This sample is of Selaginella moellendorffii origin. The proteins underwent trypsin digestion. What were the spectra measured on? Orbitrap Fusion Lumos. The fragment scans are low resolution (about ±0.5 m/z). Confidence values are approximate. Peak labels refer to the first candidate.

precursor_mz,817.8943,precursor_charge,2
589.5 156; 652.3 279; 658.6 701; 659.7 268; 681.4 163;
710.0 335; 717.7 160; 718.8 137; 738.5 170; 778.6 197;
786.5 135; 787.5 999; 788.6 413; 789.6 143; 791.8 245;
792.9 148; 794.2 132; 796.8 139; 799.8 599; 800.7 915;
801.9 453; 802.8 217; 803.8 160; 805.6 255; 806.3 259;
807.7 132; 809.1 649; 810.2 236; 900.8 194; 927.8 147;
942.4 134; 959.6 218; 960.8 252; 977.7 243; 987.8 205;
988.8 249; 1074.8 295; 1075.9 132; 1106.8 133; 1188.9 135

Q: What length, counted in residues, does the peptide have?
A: It contains 15 residues.

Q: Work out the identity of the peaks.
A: y6 = 658.6; y13(2+) = 710.0; y7 = 787.5; y7 isotope = 788.6; precursor-18(2+) = 809.1; y8 = 900.8; b9-18 = 959.6; b9 = 977.7; y9 = 987.8; y10 = 1074.8; y10 isotope = 1075.9; y11 = 1188.9

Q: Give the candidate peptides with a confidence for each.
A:
1) TDTENSSLEPTEALK 0.99

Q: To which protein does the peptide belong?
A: CBS domain-containing protein (SELMODRAFT_402169, D8QPT7), residues 34 to 48 (other genes whose proteins hold it: 1).